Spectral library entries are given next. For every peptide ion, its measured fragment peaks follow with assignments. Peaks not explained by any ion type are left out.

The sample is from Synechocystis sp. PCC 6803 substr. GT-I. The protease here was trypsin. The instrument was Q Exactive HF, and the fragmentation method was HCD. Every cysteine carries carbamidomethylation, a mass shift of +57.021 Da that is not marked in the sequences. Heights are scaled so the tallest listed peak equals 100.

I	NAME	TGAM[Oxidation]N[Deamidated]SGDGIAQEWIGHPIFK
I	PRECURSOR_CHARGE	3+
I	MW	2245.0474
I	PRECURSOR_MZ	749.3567
m/z Intensity Ion
504.318 100 y4
698.398 84 y6
997.564 55 y8
159.092 54 immonium W
811.483 53 y7
230.114 51 b3
1126.607 44 y9
159.077 36 b2
294.181 32 y2
1325.705 30 y11
808.278 28 b9
935.460 26 y17^2+
377.149 25 b4
921.362 21 b10
200.103 21 int(AQ)
1254.668 20 y10
1237.634 17 y10-17
790.266 15 b9-18
834.428 15 y15^2+
329.145 13 int(AQE)
1249.497 12 b13
619.326 11 y10-17^2+
641.377 11 y5
663.353 11 y11^2+
877.945 10 y16^2+
992.399 10 b11
258.108 9 int(QE)
974.385 9 b11-18
893.362 8 a10
903.349 8 b10-18
406.246 8 y7^2+
405.224 8 int(IGHP)
358.213 7 int(PIF)
751.255 7 b8
212.103 7 b3-18
211.144 5 int(PI)
579.208 5 b6
926.950 4 y17-17^2+
618.829 4 y10-18^2+
195.088 4 int(GH)
672.987 4 y18^3+
183.149 4 int(PI-28)
1073.004 4 y20^2+
375.115 4 int(N[Deamidated]SGD)
492.175 4 b5
857.362 4 b10-64
Confidence: very strong, 99%